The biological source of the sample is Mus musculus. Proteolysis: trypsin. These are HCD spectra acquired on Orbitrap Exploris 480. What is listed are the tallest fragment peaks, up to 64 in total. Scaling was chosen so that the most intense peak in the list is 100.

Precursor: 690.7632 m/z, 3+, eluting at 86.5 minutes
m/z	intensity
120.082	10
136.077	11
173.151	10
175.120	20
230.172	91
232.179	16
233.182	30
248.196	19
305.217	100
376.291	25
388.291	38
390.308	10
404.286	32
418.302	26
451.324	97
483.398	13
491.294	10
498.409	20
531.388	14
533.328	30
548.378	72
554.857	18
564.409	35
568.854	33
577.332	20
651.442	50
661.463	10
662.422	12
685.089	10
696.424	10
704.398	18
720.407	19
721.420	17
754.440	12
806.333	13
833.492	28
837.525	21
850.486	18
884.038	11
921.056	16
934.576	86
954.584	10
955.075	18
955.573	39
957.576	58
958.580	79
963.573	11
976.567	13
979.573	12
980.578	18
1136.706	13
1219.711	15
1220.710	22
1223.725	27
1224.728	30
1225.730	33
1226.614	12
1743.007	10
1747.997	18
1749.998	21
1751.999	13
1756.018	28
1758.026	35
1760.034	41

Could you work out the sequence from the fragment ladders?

Given a precursor m/z of 690.7632 and a charge of 3+, the neutral mass equals 2069.268 Da.

In the y series, reading runs from the C-terminus and begins at water plus a proton (19.018):
y1 451.324: +432.306 = K(+304.21)
y2 564.409: +113.085 = L/I
y3 651.442: +87.033 = S
y4 837.525: +186.083 = W
y5 934.576: +97.051 = P
Gap between the last y ion and the whole peptide (MH+): 1135.70 = a gap of unknown composition

b series read N-terminus first; origin at a proton (1.007):
b1 404.286: +403.279 = V with the terminal +304.21
b2 533.328: +129.042 = E
b4 704.398: +171.070 = a gap that could be G + N
b5 1136.706: +432.308 = K(+304.21)

These steps get as far as (+304.21)-VE(171.070 Da)K(+304.21)PWSLK(+304.21), leaving the gaps open. L = Leu or Ile.

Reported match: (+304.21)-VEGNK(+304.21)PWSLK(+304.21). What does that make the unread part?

GN weighs 171.064, for the gap of 171.070.
The peptide's calculated mass is 2069.245 Da.

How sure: secure, 99%
Interpreted peaks: 305.217 intact tag, 451.324 y1, 934.576 y5, 651.442 y3, 564.409 y2, 568.854 b5²⁺, 404.286 b1, 533.328 b2, 376.291 a1, 837.525 y4, 704.398 b4, 1136.706 b5, 685.089 parent-NH3³⁺